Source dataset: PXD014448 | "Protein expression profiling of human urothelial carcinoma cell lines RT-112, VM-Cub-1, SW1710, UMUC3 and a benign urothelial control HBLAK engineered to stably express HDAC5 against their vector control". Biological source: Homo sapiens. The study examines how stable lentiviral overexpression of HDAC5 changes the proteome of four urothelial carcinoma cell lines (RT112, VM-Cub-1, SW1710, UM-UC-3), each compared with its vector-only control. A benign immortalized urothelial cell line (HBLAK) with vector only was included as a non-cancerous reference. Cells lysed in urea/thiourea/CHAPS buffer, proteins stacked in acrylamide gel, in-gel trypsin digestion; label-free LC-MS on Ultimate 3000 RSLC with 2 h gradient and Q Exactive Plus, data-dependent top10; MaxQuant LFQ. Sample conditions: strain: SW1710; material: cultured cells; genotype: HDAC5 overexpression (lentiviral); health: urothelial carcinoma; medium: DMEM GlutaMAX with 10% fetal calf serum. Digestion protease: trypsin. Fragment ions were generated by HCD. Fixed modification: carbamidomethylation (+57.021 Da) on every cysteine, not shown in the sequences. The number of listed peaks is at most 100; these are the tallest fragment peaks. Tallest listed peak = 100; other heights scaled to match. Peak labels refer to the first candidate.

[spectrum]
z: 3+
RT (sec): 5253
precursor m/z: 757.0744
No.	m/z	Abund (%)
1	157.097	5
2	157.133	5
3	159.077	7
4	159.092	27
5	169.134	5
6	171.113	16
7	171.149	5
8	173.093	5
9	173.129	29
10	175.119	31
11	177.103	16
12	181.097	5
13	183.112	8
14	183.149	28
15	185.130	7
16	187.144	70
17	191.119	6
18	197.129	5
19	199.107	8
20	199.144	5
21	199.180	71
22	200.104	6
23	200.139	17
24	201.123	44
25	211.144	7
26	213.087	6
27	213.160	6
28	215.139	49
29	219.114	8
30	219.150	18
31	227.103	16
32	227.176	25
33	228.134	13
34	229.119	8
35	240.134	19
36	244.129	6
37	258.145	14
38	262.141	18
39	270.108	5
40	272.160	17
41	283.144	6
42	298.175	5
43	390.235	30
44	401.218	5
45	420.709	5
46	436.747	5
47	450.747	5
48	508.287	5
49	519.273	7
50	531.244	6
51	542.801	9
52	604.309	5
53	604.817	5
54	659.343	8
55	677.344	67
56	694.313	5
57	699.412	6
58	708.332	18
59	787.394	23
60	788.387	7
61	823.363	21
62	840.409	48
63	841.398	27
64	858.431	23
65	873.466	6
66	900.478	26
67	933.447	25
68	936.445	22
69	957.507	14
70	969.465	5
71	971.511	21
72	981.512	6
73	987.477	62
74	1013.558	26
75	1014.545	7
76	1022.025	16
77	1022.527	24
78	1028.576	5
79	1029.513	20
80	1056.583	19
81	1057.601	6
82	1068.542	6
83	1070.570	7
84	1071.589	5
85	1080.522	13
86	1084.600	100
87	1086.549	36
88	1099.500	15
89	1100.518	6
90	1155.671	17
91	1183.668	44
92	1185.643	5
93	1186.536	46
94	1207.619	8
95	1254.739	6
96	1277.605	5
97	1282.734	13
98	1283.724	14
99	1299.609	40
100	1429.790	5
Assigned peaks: 262.141 is y2; 390.235 is y3; 519.273 is y4; 677.344 is y6; 840.409 is y7; 420.709 is y7++; 987.477 is y8; 1086.549 is y9; 1022.025 is y18++; 227.176 is b2; 787.394 is b7; 900.478 is b8; 450.747 is b8++; 1013.558 is b9; 1084.600 is b10; 542.801 is b10++; 1183.668 is b11; 1282.734 is b12; 1429.790 is b13; 244.129 is y2-H2O; 659.343 is y6-H2O; 969.465 is y8-H2O; 1068.542 is y9-H2O; 199.180 is a2; 1155.671 is a11; 1254.739 is a12; 1022.527 is y18++ M+1
Hits:
- IISSDRDLLAVVFYGTEKDK (confidence 0.99)
Chemical formula: C102H165N25O33
Calculated monoisotopic mass: 2268.2002 Da
Mass error: +0.5 ppm
Share of listed intensity explained: 41%
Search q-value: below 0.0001